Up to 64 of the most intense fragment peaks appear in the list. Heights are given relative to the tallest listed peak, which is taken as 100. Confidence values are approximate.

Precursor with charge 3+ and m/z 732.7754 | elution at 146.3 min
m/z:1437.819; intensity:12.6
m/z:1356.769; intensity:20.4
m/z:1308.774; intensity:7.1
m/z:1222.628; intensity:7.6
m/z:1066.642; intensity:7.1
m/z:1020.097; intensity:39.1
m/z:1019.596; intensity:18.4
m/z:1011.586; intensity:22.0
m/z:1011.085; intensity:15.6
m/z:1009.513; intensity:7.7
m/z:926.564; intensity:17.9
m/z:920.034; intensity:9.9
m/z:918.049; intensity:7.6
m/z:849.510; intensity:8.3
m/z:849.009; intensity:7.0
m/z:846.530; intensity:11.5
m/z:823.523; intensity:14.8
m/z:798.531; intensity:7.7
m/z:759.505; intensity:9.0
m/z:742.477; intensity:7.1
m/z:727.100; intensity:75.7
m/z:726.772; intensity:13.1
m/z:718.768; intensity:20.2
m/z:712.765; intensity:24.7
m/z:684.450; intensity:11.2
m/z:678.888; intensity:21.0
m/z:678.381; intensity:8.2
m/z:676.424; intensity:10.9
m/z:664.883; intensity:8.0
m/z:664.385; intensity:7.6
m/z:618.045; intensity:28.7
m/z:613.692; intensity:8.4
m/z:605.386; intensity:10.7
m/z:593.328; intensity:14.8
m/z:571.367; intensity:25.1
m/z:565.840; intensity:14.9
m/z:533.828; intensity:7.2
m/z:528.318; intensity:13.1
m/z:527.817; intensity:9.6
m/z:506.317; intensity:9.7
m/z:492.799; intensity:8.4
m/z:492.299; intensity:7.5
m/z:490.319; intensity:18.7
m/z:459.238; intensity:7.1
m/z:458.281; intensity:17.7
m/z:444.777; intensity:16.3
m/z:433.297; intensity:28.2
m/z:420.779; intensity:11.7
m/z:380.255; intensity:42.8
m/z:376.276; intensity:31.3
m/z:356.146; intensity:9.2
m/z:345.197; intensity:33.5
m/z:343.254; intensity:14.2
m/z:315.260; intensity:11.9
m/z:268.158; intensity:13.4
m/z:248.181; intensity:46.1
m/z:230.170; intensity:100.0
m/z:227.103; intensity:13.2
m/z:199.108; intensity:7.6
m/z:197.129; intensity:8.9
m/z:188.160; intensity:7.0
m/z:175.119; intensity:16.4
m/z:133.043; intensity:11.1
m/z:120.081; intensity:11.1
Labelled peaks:
376.276: y1
490.319: y2
759.505: y4
380.255: y4²⁺
444.777: y5²⁺
565.840: y7²⁺
1356.769: y9
678.888: y9²⁺
926.564: y13²⁺
618.045: y13³⁺
345.197: b1
458.281: b2
571.367: b3
684.450: b4
420.779: b5²⁺
1066.642: b7
533.828: b7²⁺
1308.774: b9
1437.819: b10
742.477: y4-NH3
918.049: y13-NH3²⁺
823.523: b5-NH3
726.772: precursor-H2O³⁺
727.100: precursor-NH3³⁺
199.108: internal-PE-CO
227.103: internal-PE
230.170: tag ion
Proposed peptide: [TMT6plex]-DILLRPELEELRNK[TMT6plex]
Est. probability: 99%
Other possibilities: n/a
PTMs: a TMT 6/10/11-plex tag on the N-terminus and a TMT 6/10/11-plex tag on K14
Molecular formula: C92[13C]8H172N24[15N]2O28
Residues whose order the peaks leave open: P6-E7, L8-E9, L11-R12

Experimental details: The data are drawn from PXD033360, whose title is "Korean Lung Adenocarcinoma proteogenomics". The origin of the sample is Homo sapiens. Sample details: material: lung tissue; clinical group: never-smoker lung adenocarcinoma without EGFR or ALK alteration; extract: tryptic peptides, high-pH reversed-phase fraction, global proteome; fraction: 1. Proteolysis: trypsin. For these measurements the instrument was Q Exactive and fragmentation was done by HCD.